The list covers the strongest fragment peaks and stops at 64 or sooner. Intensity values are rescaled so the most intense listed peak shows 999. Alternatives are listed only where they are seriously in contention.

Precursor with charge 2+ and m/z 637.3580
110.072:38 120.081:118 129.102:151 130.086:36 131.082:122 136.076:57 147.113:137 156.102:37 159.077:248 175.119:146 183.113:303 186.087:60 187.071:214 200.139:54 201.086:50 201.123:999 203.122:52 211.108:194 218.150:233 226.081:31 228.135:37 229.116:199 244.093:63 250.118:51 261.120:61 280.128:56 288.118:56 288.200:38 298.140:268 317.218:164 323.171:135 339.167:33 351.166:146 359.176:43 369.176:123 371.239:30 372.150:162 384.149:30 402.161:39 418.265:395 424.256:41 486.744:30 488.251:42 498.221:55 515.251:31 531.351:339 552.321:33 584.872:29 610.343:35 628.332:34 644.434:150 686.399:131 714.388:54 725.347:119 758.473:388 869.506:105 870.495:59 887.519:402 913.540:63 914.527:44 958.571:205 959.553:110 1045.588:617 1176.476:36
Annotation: 147.11 y1+ +K, 218.15 y2+ +A, 317.22 y3+ +V, 418.27 y4+ +T, 531.35 y5+ +L, 644.43 y6+ +I, 758.47 y7+ +N, 887.52 y8+ +E, 1045.59 y10+ +SA, 229.12 b2+ +EV, 129.10 y1-H2O+, 130.09 y1-NH3+, 200.14 y2-H2O+, 869.51 y8-H2O+, 870.50 y8-NH3+, 211.11 b2-H2O+, 298.14 b3-H2O+, 369.18 b4-H2O+, 498.22 b5-H2O+, 725.35 b7-H2O+, 201.12 a2+, 131.08 int(SA-CO), 159.08 int(SA), 201.09 int(AE), 226.08 int(EN-H2O), 228.14 int(NI), 244.09 int(EN), 288.12 int(SAE), 402.16 int(SAEN)
Interpretation: EVSAENILTVAK
Confidence: strong, 90%
Molecular formula: C55H96N14O20; Monoisotopic mass: 1272.6925 Da; Mass error: +7.0 ppm; Intensity explained: 68%; Protein match: WASH complex subunit 3 (WASHC3, Q9Y3C0); Location: 121-132; Neutral mass: 1272.701 Da

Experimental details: Taxon: Homo sapiens. Fragmentation mode: HCD.